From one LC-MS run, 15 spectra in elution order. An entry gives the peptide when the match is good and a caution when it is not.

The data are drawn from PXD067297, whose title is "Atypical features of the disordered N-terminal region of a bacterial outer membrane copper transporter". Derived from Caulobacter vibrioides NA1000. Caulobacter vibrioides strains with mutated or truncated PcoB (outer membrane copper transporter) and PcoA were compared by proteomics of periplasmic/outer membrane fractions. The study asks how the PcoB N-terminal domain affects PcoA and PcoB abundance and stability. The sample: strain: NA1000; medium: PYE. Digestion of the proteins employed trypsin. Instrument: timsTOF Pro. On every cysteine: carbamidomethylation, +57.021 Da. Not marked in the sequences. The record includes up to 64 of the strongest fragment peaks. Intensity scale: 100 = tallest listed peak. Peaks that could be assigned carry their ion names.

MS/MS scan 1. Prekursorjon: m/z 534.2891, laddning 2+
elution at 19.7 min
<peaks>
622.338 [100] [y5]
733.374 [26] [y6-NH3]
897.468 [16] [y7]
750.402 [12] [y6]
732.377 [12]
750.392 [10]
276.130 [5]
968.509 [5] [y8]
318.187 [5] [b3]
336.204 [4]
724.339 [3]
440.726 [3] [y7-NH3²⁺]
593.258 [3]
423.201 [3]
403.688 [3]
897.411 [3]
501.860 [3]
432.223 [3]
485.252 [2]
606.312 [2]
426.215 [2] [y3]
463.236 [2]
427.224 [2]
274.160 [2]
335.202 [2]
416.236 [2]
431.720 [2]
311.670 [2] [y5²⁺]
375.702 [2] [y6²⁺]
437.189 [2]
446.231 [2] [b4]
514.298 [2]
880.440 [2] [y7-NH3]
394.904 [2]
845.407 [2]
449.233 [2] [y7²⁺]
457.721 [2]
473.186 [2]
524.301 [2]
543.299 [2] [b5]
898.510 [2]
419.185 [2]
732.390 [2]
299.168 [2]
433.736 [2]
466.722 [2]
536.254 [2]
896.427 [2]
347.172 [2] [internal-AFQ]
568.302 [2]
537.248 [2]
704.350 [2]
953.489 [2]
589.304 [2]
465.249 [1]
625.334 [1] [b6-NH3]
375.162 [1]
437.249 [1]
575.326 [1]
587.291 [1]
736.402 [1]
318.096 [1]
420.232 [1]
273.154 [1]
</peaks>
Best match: VAFQPVNHR
Match probability: 0.99
Alternative assignments: none in contention

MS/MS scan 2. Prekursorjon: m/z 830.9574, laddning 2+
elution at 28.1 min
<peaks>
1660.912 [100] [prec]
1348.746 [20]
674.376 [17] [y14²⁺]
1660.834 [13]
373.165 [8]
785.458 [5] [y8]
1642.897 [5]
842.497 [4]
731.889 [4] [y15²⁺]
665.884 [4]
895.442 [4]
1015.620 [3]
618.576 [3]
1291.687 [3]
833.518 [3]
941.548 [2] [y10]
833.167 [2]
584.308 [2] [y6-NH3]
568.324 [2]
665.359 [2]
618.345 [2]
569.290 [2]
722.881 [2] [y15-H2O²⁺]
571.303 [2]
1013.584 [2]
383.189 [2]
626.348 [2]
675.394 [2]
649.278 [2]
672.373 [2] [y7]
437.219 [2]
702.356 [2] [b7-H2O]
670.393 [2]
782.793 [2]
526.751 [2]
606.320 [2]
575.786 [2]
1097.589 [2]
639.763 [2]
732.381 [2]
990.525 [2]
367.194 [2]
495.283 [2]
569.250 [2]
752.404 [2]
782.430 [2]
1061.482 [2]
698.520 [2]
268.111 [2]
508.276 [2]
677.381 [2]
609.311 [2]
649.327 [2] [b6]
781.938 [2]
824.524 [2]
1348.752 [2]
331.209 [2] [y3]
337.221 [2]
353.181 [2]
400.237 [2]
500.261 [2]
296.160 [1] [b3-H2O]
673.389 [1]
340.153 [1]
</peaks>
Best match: VVDPHTAVGLAAAQGVR
Match probability: 0.99
Alternative assignments: none in contention

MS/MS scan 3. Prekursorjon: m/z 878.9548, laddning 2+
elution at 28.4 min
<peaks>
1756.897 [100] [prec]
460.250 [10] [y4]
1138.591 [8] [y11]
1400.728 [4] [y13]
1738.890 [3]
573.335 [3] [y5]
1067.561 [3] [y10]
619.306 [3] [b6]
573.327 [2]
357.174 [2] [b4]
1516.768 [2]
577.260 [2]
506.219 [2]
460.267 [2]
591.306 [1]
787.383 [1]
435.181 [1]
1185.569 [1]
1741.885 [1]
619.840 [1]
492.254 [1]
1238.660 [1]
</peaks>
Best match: AIGDYVAGSNHVLPTSR
Match probability: 0.90
Alternative assignments: none in contention

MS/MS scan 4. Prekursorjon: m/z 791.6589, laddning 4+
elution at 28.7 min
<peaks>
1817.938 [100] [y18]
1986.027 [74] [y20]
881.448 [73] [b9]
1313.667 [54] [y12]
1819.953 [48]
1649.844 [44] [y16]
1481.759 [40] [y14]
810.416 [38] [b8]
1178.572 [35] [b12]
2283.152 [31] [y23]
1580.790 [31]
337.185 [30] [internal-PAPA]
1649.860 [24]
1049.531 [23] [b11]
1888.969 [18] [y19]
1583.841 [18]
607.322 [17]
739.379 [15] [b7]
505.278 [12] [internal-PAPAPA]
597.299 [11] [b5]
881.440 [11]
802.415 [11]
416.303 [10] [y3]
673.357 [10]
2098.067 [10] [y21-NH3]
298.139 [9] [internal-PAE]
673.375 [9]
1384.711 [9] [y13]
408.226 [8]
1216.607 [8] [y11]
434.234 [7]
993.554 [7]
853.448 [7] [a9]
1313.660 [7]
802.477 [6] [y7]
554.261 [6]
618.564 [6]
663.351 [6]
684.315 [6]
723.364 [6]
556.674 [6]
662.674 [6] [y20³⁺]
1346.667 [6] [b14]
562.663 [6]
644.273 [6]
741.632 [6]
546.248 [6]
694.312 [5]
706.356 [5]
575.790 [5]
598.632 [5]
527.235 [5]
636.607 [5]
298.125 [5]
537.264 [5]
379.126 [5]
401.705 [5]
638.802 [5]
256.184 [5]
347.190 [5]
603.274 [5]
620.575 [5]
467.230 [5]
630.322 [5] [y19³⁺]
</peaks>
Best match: VRPEDAAAAPAEPAPAPAPAPPSDDSLADLKR
Match probability: 0.90
Alternative assignments: none in contention

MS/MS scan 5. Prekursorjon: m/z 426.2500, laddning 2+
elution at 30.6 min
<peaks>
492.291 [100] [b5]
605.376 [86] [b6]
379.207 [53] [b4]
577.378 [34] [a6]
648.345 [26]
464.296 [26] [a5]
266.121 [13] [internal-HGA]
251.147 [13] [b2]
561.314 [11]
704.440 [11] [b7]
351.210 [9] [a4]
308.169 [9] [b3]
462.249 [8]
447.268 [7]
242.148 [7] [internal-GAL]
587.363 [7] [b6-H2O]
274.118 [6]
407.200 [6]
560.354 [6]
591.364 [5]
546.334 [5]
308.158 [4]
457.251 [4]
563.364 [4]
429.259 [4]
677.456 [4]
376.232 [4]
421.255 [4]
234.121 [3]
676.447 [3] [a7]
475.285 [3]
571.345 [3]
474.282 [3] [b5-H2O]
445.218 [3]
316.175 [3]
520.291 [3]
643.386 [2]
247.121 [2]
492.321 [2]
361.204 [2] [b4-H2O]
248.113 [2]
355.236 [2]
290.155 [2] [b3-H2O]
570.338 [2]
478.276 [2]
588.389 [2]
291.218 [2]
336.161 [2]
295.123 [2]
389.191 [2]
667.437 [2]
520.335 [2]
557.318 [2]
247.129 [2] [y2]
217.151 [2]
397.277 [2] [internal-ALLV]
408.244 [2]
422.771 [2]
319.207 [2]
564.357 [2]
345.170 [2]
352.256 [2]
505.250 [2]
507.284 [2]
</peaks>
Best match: LHGALLVE
Match probability: 0.98
Alternative assignments: none in contention

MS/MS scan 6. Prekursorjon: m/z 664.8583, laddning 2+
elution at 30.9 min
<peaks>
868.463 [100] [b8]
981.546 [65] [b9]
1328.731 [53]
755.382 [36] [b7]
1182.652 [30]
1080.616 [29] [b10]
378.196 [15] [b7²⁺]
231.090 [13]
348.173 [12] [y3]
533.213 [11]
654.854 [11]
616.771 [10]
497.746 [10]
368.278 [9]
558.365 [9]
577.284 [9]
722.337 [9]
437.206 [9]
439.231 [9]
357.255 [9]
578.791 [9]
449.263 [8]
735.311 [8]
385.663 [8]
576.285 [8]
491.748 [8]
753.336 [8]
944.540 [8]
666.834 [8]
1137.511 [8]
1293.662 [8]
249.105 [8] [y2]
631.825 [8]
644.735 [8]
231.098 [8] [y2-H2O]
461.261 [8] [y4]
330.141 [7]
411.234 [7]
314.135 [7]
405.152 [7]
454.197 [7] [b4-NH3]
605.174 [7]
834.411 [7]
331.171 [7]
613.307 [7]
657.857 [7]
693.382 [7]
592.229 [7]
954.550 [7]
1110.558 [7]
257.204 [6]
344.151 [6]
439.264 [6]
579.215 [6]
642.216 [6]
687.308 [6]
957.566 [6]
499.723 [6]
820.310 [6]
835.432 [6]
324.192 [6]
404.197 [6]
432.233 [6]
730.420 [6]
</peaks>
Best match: RAENQVGLIVTE
Match probability: 0.60
Alternative assignments: none in contention

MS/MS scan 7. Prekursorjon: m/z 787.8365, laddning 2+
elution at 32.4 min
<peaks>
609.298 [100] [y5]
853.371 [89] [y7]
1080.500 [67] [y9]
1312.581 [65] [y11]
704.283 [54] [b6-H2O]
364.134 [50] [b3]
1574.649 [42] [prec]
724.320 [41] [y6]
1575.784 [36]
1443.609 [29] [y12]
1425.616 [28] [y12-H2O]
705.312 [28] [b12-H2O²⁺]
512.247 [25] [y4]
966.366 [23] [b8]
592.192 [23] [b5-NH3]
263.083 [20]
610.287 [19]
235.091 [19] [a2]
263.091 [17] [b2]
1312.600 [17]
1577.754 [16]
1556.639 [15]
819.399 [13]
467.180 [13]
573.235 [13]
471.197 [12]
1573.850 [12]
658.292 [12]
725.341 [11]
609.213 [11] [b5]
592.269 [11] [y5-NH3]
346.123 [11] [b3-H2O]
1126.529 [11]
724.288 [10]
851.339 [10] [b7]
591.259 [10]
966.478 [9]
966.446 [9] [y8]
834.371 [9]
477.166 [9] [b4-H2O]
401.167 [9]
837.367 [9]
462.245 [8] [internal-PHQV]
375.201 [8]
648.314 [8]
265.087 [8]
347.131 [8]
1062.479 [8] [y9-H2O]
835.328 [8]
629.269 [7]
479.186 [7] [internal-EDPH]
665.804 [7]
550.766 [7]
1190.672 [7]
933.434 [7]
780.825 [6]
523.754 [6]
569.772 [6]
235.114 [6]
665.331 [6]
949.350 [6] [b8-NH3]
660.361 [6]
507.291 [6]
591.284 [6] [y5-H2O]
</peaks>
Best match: MMTMNLEDPHQVE
Match probability: 0.99
Alternative assignments: none in contention

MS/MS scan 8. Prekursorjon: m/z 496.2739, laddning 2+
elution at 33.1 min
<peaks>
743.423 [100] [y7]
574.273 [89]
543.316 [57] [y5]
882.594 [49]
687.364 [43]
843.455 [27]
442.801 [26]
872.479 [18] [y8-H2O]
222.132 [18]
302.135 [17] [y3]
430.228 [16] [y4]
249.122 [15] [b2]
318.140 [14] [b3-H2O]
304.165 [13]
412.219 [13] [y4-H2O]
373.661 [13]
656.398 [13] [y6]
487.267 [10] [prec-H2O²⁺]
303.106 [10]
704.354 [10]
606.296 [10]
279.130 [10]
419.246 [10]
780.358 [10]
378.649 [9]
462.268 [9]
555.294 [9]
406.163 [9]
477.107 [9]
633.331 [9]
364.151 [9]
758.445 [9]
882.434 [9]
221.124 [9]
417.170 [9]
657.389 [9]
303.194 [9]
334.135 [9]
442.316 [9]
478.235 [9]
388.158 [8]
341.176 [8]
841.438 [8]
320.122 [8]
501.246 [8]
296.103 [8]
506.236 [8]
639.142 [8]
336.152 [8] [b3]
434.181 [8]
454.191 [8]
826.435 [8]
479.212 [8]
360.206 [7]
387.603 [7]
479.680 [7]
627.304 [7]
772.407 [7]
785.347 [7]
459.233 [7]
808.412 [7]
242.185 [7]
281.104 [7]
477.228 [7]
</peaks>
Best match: TFSIIKPDA
Match probability: 0.99
Alternative assignments: none in contention

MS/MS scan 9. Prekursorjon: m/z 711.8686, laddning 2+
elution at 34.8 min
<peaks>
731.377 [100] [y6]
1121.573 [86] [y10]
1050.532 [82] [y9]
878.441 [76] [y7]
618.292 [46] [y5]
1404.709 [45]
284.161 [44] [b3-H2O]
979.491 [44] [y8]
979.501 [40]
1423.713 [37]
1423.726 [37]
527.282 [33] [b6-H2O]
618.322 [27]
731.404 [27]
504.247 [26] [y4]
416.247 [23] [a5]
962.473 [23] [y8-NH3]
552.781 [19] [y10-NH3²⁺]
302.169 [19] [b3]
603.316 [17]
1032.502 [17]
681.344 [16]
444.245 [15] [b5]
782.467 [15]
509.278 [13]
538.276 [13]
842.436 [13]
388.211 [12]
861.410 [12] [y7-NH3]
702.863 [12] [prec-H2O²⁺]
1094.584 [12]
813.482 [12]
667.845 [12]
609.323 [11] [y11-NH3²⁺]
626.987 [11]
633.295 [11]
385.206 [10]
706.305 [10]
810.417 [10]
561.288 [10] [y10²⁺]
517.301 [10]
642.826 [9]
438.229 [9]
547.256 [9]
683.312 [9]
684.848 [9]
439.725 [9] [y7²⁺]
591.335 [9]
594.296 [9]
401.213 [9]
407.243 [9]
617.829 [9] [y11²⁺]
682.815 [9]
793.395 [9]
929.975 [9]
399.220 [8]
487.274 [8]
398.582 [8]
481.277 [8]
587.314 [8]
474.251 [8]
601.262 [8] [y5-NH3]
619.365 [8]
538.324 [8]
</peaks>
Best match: STLAATFLNQNSR
Match probability: 0.99
Alternative assignments: none in contention

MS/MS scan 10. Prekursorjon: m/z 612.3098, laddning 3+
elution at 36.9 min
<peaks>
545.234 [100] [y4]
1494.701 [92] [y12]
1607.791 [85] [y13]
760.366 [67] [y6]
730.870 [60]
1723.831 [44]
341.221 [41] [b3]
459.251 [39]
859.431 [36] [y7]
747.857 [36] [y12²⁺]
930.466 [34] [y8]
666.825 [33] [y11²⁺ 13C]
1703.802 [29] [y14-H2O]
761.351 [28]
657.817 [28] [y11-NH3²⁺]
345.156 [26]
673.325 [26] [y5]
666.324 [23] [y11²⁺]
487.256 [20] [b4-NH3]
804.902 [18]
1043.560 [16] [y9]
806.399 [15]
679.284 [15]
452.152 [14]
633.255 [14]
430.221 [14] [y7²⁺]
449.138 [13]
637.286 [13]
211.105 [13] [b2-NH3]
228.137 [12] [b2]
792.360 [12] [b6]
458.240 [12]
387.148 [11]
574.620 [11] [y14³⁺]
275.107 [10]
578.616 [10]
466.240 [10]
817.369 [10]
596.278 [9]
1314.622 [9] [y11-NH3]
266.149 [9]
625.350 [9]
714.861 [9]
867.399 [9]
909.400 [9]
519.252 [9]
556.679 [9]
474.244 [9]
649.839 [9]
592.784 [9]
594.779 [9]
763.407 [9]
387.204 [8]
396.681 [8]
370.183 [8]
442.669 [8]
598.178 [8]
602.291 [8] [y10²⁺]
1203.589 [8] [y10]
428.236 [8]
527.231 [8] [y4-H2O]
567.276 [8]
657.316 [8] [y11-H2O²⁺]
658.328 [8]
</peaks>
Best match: LNLYQCLAVSKPHYE
Match probability: 0.99
Alternative assignments: none in contention

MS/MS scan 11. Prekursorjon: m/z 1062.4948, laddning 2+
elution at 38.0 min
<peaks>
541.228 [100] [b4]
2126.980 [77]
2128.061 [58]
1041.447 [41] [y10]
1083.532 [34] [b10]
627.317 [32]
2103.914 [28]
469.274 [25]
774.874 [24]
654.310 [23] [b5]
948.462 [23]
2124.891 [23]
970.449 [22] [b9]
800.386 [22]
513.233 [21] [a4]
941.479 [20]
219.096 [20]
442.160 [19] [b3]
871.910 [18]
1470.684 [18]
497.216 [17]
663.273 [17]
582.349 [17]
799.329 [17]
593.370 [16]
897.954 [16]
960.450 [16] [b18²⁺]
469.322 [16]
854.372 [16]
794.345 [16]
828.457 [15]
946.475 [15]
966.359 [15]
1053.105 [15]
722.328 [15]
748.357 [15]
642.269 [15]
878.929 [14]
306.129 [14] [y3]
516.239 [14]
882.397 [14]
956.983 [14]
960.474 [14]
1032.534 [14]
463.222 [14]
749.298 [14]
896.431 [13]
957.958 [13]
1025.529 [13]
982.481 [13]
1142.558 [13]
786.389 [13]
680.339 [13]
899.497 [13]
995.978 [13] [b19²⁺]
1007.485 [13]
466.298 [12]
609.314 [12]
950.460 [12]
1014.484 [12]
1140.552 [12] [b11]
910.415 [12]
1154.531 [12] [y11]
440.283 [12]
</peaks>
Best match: YDYVITTGGIGPTHDDITAD
Match probability: 0.90
Alternative assignments: none in contention

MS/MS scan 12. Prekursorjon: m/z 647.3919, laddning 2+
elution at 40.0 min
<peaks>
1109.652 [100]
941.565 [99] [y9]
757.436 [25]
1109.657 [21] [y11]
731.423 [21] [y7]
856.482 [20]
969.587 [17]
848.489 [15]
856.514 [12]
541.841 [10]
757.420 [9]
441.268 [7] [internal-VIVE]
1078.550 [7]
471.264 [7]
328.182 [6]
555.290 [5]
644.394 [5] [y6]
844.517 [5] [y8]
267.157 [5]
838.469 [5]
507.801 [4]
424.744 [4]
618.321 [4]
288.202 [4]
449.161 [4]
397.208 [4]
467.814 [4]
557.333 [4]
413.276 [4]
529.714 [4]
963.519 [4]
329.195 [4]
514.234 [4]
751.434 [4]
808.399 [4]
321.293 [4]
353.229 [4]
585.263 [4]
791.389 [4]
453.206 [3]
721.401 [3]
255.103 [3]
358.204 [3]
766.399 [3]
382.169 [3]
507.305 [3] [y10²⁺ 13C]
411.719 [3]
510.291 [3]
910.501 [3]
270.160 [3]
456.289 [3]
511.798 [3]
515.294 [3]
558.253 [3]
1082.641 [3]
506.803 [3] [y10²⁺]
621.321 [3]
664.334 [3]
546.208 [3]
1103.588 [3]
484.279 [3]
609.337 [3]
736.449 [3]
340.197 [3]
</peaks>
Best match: AIPAPISGVIVEK
Match probability: 0.99
Alternative assignments: none in contention

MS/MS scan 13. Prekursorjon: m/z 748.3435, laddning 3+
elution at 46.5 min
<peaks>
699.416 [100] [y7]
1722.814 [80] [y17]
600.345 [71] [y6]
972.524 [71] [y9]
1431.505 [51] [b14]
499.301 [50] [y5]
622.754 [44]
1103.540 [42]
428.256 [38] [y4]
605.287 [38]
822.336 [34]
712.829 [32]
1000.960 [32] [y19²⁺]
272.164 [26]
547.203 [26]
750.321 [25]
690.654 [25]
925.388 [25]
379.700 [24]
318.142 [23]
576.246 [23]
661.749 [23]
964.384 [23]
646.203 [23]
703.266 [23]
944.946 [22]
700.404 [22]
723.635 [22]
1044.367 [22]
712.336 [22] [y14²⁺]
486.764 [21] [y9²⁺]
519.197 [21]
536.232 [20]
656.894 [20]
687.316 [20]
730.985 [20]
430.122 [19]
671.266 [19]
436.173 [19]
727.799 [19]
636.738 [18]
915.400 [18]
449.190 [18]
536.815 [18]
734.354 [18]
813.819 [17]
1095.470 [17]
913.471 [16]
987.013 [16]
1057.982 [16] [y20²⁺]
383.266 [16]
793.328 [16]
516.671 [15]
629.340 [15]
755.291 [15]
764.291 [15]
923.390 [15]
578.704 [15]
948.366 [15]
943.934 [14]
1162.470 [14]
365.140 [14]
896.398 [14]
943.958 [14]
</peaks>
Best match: GANDYADIAGADVCIVTAGVPR and a potassium ion in place of a proton (+37.956 Da), position not fixed by the fragments
Match probability: 0.40
Alternative assignments: none in contention

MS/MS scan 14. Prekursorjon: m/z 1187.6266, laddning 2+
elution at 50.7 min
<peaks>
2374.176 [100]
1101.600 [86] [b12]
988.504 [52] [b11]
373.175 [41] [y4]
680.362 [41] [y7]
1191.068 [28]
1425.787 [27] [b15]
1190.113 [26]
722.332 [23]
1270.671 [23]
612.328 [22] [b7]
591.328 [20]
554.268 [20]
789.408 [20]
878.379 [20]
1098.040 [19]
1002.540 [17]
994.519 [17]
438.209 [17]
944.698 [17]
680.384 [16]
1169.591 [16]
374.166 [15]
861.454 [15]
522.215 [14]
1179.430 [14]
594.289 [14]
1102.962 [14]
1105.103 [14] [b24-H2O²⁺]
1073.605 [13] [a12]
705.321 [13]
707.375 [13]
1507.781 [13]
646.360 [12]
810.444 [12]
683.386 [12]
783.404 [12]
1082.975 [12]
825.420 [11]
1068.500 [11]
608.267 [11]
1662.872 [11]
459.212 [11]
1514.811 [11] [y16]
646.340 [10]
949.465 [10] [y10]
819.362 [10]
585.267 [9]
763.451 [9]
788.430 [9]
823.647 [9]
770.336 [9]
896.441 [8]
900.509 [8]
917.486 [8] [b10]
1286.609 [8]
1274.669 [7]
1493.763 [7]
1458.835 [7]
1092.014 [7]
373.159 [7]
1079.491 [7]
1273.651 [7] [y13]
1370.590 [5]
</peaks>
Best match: AIAAVADTFGALPARPGDPPLPGAE
Match probability: 0.90
Alternative assignments: none in contention

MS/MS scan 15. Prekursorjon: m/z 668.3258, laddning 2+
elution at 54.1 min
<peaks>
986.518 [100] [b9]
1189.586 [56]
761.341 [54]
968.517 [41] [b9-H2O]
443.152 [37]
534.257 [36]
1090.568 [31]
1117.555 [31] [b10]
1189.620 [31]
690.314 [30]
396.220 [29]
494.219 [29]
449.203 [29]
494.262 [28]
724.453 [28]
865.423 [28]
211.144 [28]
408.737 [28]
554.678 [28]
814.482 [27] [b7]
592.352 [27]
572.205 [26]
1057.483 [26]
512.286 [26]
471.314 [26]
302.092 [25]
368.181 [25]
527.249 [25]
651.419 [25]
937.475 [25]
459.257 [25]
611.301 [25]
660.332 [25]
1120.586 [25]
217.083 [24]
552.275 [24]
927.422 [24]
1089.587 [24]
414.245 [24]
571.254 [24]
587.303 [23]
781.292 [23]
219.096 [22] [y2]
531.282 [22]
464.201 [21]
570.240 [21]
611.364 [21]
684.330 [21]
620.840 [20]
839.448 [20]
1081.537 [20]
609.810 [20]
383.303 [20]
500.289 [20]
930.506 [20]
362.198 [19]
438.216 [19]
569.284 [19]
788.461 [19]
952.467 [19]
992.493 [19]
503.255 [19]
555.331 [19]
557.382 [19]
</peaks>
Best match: FPILTIEDGMAE
Match probability: 0.35
Alternative assignments: none in contention